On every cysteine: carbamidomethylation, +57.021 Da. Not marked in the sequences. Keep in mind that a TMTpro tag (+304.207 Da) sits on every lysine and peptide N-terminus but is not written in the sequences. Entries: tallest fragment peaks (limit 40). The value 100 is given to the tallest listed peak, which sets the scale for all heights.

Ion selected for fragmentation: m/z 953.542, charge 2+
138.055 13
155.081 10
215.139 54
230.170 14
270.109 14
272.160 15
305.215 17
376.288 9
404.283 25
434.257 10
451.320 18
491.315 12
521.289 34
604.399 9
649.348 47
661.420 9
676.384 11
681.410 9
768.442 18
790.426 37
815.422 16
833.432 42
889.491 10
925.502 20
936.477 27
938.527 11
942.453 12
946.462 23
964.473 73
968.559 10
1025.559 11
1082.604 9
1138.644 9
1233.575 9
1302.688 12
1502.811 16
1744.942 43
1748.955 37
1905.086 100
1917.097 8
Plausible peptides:
* VSLGYNSLSTEK - very strong, 99%
Modifications: only the fixed ones
Chemical formula: C72[13C]14H142N16[15N]4O27
Neutral mass: 1905.069 Da
Order taken from the database: T10-E11
Annotation: tag ion = 305.22; a1 = 376.29; b1 = 404.28; y1 = 451.32; b2 = 491.32; b3 = 604.40; b4 = 661.42; y3 = 681.41; y4 = 768.44; b6 = 938.53; y6 = 968.56; b7 = 1025.56; y7 = 1082.60; b8 = 1138.64; y9 = 1302.69; y11 = 1502.81

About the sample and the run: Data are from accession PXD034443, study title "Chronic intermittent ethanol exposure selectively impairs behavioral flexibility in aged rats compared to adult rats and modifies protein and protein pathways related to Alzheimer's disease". The material is from Rattus norvegicus. Experimental condition: material: hippocampus; time: aged (70 weeks old at start); tmt mix: ethanol gavage and water gavage rats; fraction: 10. The protease here was trypsin. MS/MS acquired on Q Exactive HF.